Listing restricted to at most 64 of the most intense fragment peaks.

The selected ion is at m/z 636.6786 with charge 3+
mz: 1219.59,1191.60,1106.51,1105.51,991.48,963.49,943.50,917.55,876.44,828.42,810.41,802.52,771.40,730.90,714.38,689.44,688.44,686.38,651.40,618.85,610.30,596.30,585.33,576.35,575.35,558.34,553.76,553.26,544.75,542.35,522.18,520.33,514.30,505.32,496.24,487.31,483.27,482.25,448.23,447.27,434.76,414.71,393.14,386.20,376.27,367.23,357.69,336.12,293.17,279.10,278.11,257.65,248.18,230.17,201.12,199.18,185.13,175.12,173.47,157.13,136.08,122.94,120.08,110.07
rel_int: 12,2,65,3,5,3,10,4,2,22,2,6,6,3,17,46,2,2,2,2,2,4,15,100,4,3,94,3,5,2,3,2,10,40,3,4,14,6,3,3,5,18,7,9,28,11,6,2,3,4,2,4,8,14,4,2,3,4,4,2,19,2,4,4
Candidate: [TMT6plex]-HFAEGGYDIIAEK[TMT6plex] 99%
Modifications: a TMT 6/10/11-plex tag on the N-terminus and a TMT 6/10/11-plex tag on K13
Backbone bonds with an ion: 12 of 12
Source protein: 5-methyltetrahydropteroyltriglutamate-homocysteine S-methyltransferase-like protein (CTHT_0007760, G0RYS8)
Residues: 270-282
Protein's organism: Chaetomium thermophilum
Observed mass: 1907.014 Da
Assigned peaks:
ion	m/z
imm(H)	110.07
imm(F)	120.08
imm(Y)	136.08
int(IA-CO)	157.13
int(IA)	185.13
cleaved tag	230.17
b2++	257.65
int(GGY)	278.11
int(YD)	279.10
b3++	293.17
int(GYD)	336.12
b4++	357.69
b1	367.23
y1	376.27
b5++	386.20
int(GGYD)	393.14
b6++	414.71
y2-H2O	487.31
b7++	496.24
y2	505.32
b2	514.30
b8-H2O++	544.75
b8++	553.76
y3-H2O	558.34
y3	576.35
b3	585.33
b9++	610.30
a4	686.38
y4	689.44
b4	714.38
b5	771.40
y5	802.52
b6-H2O	810.41
b6	828.42
y6	917.55
a7	963.49
b7	991.48
b8	1106.51
a9	1191.60
b9	1219.59

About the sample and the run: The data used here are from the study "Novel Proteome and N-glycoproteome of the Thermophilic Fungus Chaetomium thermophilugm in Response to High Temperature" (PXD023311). The sample was obtained from Thermochaetoides thermophila. Recorded for this sample: strain: CGMCC 3.17990; material: mycelium; medium: CCM medium; time: 3 days growth; temperature: 30, 50 and 55 °C mixed in one TMT set; fraction: 12. Digest: trypsin. Instrument: Q Exactive Plus, HCD.